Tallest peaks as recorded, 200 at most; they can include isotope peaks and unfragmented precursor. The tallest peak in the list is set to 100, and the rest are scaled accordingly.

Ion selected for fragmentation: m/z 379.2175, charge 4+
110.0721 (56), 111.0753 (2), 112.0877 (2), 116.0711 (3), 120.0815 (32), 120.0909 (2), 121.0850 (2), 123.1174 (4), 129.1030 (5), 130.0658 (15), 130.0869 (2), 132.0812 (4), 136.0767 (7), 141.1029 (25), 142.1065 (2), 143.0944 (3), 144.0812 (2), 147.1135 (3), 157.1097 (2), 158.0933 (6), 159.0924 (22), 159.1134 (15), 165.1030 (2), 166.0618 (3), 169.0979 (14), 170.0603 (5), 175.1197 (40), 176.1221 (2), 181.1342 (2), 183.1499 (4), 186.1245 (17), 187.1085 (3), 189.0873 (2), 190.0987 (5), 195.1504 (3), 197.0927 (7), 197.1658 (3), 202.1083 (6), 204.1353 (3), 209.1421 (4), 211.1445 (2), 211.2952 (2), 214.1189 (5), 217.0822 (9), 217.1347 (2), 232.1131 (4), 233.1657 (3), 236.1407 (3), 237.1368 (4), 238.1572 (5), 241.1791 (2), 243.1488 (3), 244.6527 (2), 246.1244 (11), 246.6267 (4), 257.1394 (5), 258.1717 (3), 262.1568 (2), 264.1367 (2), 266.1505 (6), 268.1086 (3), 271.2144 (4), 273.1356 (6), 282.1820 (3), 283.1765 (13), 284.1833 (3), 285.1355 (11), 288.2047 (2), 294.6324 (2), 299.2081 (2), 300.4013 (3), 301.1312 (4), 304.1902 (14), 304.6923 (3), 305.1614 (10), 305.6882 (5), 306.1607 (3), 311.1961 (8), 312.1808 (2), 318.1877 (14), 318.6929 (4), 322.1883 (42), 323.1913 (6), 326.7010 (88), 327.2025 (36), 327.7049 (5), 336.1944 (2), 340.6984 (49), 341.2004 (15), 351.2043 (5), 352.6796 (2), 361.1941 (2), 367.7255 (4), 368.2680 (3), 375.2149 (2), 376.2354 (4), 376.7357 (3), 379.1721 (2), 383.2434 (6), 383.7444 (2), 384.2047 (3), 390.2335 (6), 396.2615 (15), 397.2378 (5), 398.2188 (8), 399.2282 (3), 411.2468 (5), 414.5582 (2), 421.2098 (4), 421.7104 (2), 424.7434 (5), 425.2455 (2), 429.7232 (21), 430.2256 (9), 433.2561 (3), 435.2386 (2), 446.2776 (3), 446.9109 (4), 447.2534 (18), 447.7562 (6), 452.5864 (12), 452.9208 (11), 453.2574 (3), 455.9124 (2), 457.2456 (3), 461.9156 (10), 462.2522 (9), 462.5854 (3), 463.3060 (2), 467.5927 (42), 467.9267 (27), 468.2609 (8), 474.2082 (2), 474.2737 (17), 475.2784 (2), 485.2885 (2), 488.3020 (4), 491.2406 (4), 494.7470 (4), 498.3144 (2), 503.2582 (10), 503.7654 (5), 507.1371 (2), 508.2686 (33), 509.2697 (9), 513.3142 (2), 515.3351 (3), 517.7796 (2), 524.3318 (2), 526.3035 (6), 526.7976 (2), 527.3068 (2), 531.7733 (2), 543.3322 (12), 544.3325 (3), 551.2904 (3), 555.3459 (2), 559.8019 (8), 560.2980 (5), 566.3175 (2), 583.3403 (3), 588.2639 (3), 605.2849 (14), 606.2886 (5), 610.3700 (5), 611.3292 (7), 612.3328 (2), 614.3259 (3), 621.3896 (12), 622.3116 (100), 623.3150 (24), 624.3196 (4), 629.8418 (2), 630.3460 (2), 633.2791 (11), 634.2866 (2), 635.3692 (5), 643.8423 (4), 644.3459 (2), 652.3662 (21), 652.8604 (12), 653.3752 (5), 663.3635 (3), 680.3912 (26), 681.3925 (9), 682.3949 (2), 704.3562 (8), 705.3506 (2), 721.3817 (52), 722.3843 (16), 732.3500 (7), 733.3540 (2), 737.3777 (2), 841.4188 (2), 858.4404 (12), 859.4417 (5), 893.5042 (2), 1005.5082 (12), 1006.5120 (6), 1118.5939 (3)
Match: LPK(+57.02)IFHVNWFR, 60%; alternatively (+57.02)-LPKIFHVNWFR, 15%
The peaks do not settle the modification site.
Assigned peaks for the leading candidate: imm(H) at 110.0721; imm(H) iso1 at 111.0753; imm(R-NH3) at 112.0877; imm(F) at 120.0815; imm(F) iso1 at 121.0850; y1-H2O at 157.1097; y1-NH3 at 158.0933; imm(W) at 159.0924; y1 at 175.1197; y1 iso1 at 176.1221; a2 at 183.1499; int(VN-CO) at 186.1245; int(HV-CO) at 209.1421; b2 at 211.1445; int(VN) at 214.1189; int(HV) at 237.1368; y3-NH3^2 at 246.1244; y3-NH3^2 iso1 at 246.6267; int(FH-CO) at 257.1394; int(K(+57.02)I-CO) at 271.2144; int(NW-CO) at 273.1356; int(PK(+57.02)) at 283.1765; int(FH) at 285.1355; int(K(+57.02)I) at 299.2081; int(NW) at 301.1312; y2-NH3 at 305.1614; y2 at 322.1883; y2 iso1 at 323.1913; y5-NH3^2 at 352.6796; y5^2 at 361.1941; a3 at 368.2680; int(FHV) at 384.2047; b3 at 396.2615; b6^2 at 397.2378; int(IFH) at 398.2188; y6-NH3^2 at 421.2098; y6-NH3^2 iso1 at 421.7104; y6^2 at 429.7232; y6^2 iso1 at 430.2256; y9^3 at 435.2386; int(K(+57.02)IF) at 446.2776; b10^3 at 447.2534; y10^3 at 467.5927; y10^3 iso1 at 467.9267; y10^3 iso2 at 468.2609; y3-NH3 at 491.2406; y7-NH3^2 at 494.7470; y7^2 at 503.2582; y3 at 508.2686; y3 iso1 at 509.2697; int(PK(+57.02)IF) at 543.3322; int(PK(+57.02)IF) iso1 at 544.3325; y8-NH3^2 at 551.2904; y8^2 at 559.8019; int(K(+57.02)IFH) at 583.3403; y4-NH3 at 605.2849; y4-NH3 iso1 at 606.2886; y4 at 622.3116; y4 iso1 at 623.3150; y4 iso2 at 624.3196; y9-NH3^2 at 643.8423; y9-NH3^2 iso1 at 644.3459; int(PK(+57.02)IFH) at 680.3912; int(PK(+57.02)IFH) iso1 at 681.3925; int(PK(+57.02)IFH) iso2 at 682.3949; y5-NH3 at 704.3562; y5 at 721.3817; y5 iso1 at 722.3843; y6-NH3 at 841.4188; y6 at 858.4404; y6 iso1 at 859.4417; y7 at 1005.5082; y7 iso1 at 1006.5120; y8 at 1118.5939

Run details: Sample from Homo sapiens. Proteins were subjected to digestion with trypsin. Fragmentation: HCD; instrument: Q Exactive.